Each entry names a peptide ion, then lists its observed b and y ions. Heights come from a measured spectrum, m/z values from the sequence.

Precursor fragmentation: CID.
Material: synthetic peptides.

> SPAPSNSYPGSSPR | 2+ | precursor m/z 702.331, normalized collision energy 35
256.129 -- 7.0 "b3"
272.172 -- 3.0 "y2"
353.182 -- 2.0 "b4"
359.204 -- 4.0 "y3"
440.214 -- 2.0 "b5"
446.236 -- 1.0 "y4"
503.257 -- 5.0 "y5"
526.244 -- 2.0 "y10^2"
554.257 -- 3.0 "b6"
574.770 -- 100.0 "y11^2"
600.310 -- 69.0 "y6"
610.289 -- 57.0 "y12^2"
641.289 -- 5.0 "b7"
658.815 -- 11.0 "y13^2"
763.373 -- 17.0 "y7"
804.352 -- 10.0 "b8"
850.405 -- 16.0 "y8"
901.405 -- 1.0 "b9"
964.448 -- 8.0 "y9"
1045.458 -- 2.0 "b11"
1051.480 -- 7.0 "y10"
1132.491 -- 2.0 "b12"
1148.533 -- 37.0 "y11"
1219.570 -- 7.0 "y12"

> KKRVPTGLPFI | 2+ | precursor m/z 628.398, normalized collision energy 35
279.170 -- 7.0 "y2"
355.737 -- 2.0 "b6^2"
376.223 -- 35.0 "y3"
413.298 -- 2.0 "b3"
440.790 -- 7.0 "b8^2"
489.307 -- 22.0 "y4"
512.367 -- 6.0 "b4"
546.329 -- 2.0 "y5"
562.851 -- 67.0 "b10^2"
564.350 -- 10.0 "y10^2"
609.419 -- 3.0 "b5"
744.429 -- 5.0 "y7"
767.489 -- 4.0 "b7"
843.497 -- 3.0 "y8"
880.573 -- 100.0 "b8"
999.599 -- 6.0 "y9"
1127.693 -- 5.0 "y10"

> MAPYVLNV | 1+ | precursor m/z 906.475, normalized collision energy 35
444.282 -- 2.0 "y4"
463.201 -- 3.0 "b4"
562.269 -- 24.0 "b5"
675.353 -- 48.0 "b6"
704.398 -- 100.0 "y6"
789.396 -- 23.0 "b7"

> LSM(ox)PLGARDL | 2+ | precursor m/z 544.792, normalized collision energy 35
201.123 -- 2.0 "b2"
266.148 -- 3.0 "y5^2"
348.159 -- 10.0 "b3"
371.216 -- 2.0 "y7^2"
403.230 -- 5.0 "y3"
421.731 -- 2.0 "b8^2"
445.212 -- 49.0 "b4"
474.267 -- 5.0 "y4"
479.245 -- 9.0 "b9^2"
488.250 -- 9.0 "y9^2"
531.289 -- 23.0 "y5"
558.296 -- 5.0 "b5"
615.317 -- 2.0 "b6"
644.373 -- 3.0 "y6"
686.354 -- 2.0 "b7"
741.425 -- 100.0 "y7"
842.455 -- 2.0 "b8"
888.461 -- 6.0 "y8"
975.493 -- 1.0 "y9"

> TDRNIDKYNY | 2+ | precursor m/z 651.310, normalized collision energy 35
296.124 -- 21.0 "y2"
373.183 -- 7.0 "b3"
422.220 -- 5.0 "b7^2"
459.187 -- 17.0 "y3"
465.222 -- 1.0 "y7^2"
487.226 -- 12.0 "b4"
503.751 -- 66.0 "b8^2"
543.272 -- 84.0 "y8^2"
560.773 -- 57.0 "b9^2"
587.282 -- 49.0 "y4"
600.310 -- 37.0 "b5"
600.786 -- 10.0 "y9^2"
702.309 -- 11.0 "y5"
715.337 -- 100.0 "b6"
815.393 -- 2.0 "y6"
843.432 -- 65.0 "b7"
929.436 -- 4.0 "y7"
1006.495 -- 35.0 "b8"
1120.538 -- 1.0 "b9"

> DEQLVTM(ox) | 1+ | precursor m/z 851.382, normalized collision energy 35
245.077 -- 1.0 "b2"
267.101 -- 2.0 "y2"
366.169 -- 7.0 "y3"
373.135 -- 15.0 "b3"
479.253 -- 5.0 "y4"
486.219 -- 40.0 "b4"
585.288 -- 100.0 "b5"
607.312 -- 6.0 "y5"
686.336 -- 35.0 "b6"

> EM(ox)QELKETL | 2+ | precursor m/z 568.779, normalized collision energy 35
233.150 -- 23.0 "y2"
277.085 -- 5.4 "b2"
362.192 -- 9.5 "y3"
388.186 -- 5.4 "b6^2"
405.144 -- 1.4 "b3"
430.740 -- 6.8 "y7^2"
452.708 -- 4.1 "b7^2"
490.287 -- 100.0 "y4"
503.232 -- 59.5 "b8^2"
504.258 -- 9.5 "y8^2"
534.186 -- 5.4 "b4"
603.371 -- 31.1 "y5"
647.271 -- 18.9 "b5"
732.414 -- 16.2 "y6"
775.365 -- 8.1 "b6"
860.472 -- 17.6 "y7"
904.408 -- 16.2 "b7"
1005.456 -- 9.5 "b8"
1007.508 -- 5.4 "y8"

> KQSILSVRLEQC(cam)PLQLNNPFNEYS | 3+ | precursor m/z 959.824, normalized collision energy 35
456.785 -- 2.0 "b8^2"
457.277 -- 1.0 "b4"
512.199 -- 2.0 "y4"
513.327 -- 2.0 "b9^2"
570.361 -- 2.0 "b5"
577.848 -- 4.0 "b10^2"
641.878 -- 6.0 "b11^2"
657.393 -- 2.0 "b6"
721.893 -- 31.0 "b12^2"
756.461 -- 32.0 "b7"
770.419 -- 3.0 "b13^2"
826.961 -- 32.0 "b14^2"
870.363 -- 27.0 "y7"
890.991 -- 73.0 "b15^2"
947.533 -- 24.0 "b16^2"
984.406 -- 5.0 "y8"
1004.554 -- 34.0 "b17^2"
1061.576 -- 100.0 "b18^2"
1097.490 -- 16.0 "y9"
1110.102 -- 2.0 "b19^2"
1111.039 -- 3.0 "y18^2"
1154.689 -- 5.0 "b10"
1183.636 -- 22.0 "b20^2"
1211.097 -- 3.0 "y20^2"
1225.548 -- 7.0 "y10"
1240.658 -- 18.0 "b21^2"
1305.179 -- 32.0 "b22^2"
1435.685 -- 7.0 "y12"
1595.716 -- 3.0 "y13"

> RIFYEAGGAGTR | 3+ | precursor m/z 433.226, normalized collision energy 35
175.119 -- 2.0 "y1"
202.616 -- 5.0 "y4^2"
231.127 -- 9.0 "y5^2"
259.638 -- 23.0 "y6^2"
270.192 -- 1.0 "b2"
276.167 -- 6.0 "y2"
295.156 -- 24.0 "y7^2"
333.188 -- 76.0 "y3"
355.187 -- 24.0 "b5^2"
359.678 -- 3.0 "y8^2"
390.706 -- 53.0 "b6^2"
404.225 -- 21.0 "y4"
417.261 -- 9.0 "b3"
419.216 -- 73.0 "b7^2"
447.727 -- 27.0 "b8^2"
461.247 -- 40.0 "y5"
483.246 -- 100.0 "b9^2"
511.756 -- 11.0 "b10^2"
518.268 -- 62.0 "y6"
562.280 -- 4.0 "b11^2"
571.285 -- 1.0 "y11^2"
580.324 -- 8.0 "b4"
589.305 -- 14.0 "y7"
709.367 -- 33.0 "b5"
780.404 -- 17.0 "b6"
837.425 -- 8.0 "b7"
894.447 -- 7.0 "b8"

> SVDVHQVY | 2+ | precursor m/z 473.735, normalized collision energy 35
182.081 -- 43.0 "y1"
187.108 -- 22.0 "b2"
281.150 -- 2.0 "y2"
302.135 -- 5.0 "b3"
380.685 -- 2.0 "y6^2"
383.198 -- 13.0 "b7^2"
401.203 -- 2.0 "b4"
409.208 -- 2.0 "y3"
430.219 -- 2.0 "y7^2"
538.262 -- 2.0 "b5"
546.267 -- 6.0 "y4"
645.336 -- 6.0 "y5"
666.321 -- 5.0 "b6"
760.362 -- 87.0 "y6"
765.389 -- 100.0 "b7"